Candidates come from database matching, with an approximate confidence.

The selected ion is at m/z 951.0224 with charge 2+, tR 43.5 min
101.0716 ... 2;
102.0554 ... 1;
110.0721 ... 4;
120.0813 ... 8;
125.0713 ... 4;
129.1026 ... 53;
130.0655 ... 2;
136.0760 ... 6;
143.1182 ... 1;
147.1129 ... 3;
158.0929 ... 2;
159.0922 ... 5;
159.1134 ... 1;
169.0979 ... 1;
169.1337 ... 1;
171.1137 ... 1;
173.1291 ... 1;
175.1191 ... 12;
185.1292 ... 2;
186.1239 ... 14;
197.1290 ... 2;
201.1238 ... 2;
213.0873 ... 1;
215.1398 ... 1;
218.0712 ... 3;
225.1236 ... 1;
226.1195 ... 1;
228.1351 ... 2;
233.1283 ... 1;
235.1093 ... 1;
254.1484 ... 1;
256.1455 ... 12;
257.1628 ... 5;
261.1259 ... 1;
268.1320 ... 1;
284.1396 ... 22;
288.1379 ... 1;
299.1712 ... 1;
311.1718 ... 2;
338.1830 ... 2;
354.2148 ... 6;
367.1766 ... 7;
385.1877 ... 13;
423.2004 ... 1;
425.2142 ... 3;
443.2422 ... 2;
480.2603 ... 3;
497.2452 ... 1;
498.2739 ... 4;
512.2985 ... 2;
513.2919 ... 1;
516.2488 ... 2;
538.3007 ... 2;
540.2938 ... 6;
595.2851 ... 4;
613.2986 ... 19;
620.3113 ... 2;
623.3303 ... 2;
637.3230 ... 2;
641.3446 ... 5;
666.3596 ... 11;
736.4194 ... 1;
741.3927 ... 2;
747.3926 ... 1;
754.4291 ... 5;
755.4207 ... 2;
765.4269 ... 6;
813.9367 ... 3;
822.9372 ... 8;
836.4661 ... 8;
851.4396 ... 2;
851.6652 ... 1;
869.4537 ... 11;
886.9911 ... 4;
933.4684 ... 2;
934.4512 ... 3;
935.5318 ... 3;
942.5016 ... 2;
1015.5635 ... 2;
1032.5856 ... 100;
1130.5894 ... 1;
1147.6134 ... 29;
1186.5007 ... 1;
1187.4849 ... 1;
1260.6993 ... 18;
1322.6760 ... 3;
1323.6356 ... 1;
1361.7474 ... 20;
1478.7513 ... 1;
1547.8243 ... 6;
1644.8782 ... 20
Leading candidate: AGKPWTLDPVAVGALSYR - high
PTMs: none | Chemical formula: C88H137N23O24 | Precursor error: +5.0 ppm | Bonds covered: 15 of 17 | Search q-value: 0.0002 | Neutral mass: 1900.030 Da
Annotated peaks: 175.12 [y1], 338.18 [y2], 425.21 [y3], 538.30 [y4], 666.36 [y6], 765.43 [y7], 836.47 [y8], 935.53 [y9], 1032.59 [y10], 1147.61 [y11], 1260.70 [y12], 1361.75 [y13], 1547.82 [y14], 1644.88 [y15], 822.94 [y15^2], 886.99 [y16^2], 257.16 [b3], 354.21 [b4], 540.29 [b5], 641.34 [b6], 754.43 [b7], 869.45 [b8], 158.09 [y1-NH3], 1015.56 [y10-NH3], 1130.59 [y11-NH3], 813.94 [y15-H2O^2], 623.33 [b6-H2O], 736.42 [b7-H2O], 851.44 [b8-H2O], 101.07 [a2], 512.30 [a5], 942.50 [precursor-NH3^2], 143.12 [VA-CO internal], 169.13 [PV-CO internal], 171.11 [VA internal], 173.13 [LS-CO internal], 185.13 [AL internal], 186.12 [GK internal], 197.13 [PV internal], 201.12 [LS internal], 213.09 [DP internal], 215.14 [TL internal], 228.14 [AVG internal], 256.15 [PW-CO internal], 284.14 [PW internal], 299.17 [AVGA internal], 367.18 [PWT-H2O internal], 385.19 [PWT internal], 498.27 [PWTL internal], 516.25 [WTLD internal], 613.30 [PWTLD internal], 136.08 [Imm-Y], 159.09 [Imm-W]

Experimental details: The digesting enzyme was trypsin. MS used: Q Exactive.